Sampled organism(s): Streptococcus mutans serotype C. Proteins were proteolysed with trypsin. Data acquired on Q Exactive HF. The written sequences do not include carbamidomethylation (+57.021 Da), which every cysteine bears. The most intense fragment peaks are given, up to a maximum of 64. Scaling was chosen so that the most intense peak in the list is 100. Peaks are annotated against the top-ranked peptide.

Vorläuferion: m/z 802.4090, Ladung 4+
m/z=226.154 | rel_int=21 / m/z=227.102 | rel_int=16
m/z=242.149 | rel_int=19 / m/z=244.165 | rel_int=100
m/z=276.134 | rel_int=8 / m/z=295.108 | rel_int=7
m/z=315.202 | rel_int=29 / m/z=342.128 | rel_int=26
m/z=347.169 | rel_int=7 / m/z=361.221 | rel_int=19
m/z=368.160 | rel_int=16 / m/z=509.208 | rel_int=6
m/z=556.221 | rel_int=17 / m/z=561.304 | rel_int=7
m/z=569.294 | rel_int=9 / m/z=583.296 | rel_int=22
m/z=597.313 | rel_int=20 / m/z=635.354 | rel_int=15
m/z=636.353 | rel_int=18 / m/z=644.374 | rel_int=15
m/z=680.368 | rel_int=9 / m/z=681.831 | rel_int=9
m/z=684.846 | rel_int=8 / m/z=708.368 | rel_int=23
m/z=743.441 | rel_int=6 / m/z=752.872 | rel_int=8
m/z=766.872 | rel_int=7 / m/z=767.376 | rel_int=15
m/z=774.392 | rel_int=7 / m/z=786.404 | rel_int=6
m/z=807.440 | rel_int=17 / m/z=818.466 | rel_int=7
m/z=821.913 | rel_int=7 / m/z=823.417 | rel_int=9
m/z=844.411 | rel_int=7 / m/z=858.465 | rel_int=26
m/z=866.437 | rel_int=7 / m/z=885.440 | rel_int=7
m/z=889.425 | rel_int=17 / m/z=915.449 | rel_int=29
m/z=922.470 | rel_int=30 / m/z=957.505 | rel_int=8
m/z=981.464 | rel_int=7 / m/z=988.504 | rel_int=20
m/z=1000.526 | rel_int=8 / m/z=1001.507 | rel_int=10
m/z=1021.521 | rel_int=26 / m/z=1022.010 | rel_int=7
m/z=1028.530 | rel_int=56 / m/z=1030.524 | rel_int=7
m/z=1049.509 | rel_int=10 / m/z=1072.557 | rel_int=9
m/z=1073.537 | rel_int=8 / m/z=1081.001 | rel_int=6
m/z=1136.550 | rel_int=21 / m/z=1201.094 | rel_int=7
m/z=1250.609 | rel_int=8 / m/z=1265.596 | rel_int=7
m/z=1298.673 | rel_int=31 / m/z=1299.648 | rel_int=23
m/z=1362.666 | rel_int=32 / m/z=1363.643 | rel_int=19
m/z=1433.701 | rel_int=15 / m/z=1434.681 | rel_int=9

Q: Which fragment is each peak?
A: [(244.17, "y2 +PK"), (315.20, "y3 +A"), (561.30, "y5 +M[Oxidation]V"), (708.37, "y6 +F"), (807.44, "y7 +V"), (922.47, "y8 +D"), (1021.52, "y9 +V"), (1136.55, "y10 +D"), (1265.60, "y11 +E"), (1362.67, "y12 +P"), (681.83, "y12²⁺"), (1433.70, "y13 +A"), (242.15, "b3 +ALG"), (597.31, "b6 +FAH"), (915.45, "b9 +GFN"), (1028.53, "b10 +I"), (583.30, "b11²⁺ +H"), (766.87, "b14²⁺ +FGY"), (823.42, "b15²⁺ +I"), (226.15, "y2-H2O"), (644.37, "y6-CH4SO"), (743.44, "y7-CH4SO"), (858.47, "y8-CH4SO"), (1072.56, "y10-CH4SO"), (786.40, "prec-CH4SO⁴⁺"), (227.10, "int PE"), (276.13, "int GFA"), (295.11, "int FM[Oxidation]"), (342.13, "int PED"), (368.16, "int FGY"), (509.21, "int DVFM[Oxidation]"), (556.22, "int PEDVD")]

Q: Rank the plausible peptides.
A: ALGFAHGFNIHFGYIKAPEDVDVFM[Oxidation]VAPK
Probability: 99%
Could also be: none in contention

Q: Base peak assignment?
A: The ion at m/z 244.165 is y2, corresponding to the last 2 residues (PK), charge 1+.

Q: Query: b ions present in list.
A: b3, b6, b9, b10, b11, b14 and b15.

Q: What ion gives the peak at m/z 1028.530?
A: The m/z 1028.530 peak is b10, meaning the first 10 residues (ALGFAHGFNI), charge 1+.

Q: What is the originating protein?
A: Ketol-acid reductoisomerase (NADP(+)) (ilvC, Q8DW43), residues 103 to 131.